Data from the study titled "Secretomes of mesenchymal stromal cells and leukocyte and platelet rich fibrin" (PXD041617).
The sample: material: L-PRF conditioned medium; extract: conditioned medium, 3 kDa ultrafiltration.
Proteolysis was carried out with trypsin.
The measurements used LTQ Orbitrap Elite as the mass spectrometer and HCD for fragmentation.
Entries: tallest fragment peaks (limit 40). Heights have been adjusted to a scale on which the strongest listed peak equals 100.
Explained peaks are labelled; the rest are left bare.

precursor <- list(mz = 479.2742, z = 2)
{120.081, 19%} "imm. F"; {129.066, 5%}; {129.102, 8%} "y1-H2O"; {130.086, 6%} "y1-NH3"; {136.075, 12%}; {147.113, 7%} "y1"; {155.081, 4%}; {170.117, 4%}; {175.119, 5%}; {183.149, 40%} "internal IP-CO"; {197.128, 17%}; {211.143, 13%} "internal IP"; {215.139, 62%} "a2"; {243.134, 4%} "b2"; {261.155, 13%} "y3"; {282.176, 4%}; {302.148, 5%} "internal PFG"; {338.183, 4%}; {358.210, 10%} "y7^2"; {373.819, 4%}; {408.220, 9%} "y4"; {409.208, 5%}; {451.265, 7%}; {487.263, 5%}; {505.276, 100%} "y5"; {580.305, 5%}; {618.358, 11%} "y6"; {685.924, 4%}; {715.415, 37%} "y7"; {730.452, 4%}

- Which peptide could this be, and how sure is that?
  EIPLPFGGK
Probability: 99%

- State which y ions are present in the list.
  y1, y3, y4, y5, y6 and y7.

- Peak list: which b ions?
  b2.

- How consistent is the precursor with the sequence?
  m/z (calc) = 479.2738; error = +0.8 ppm.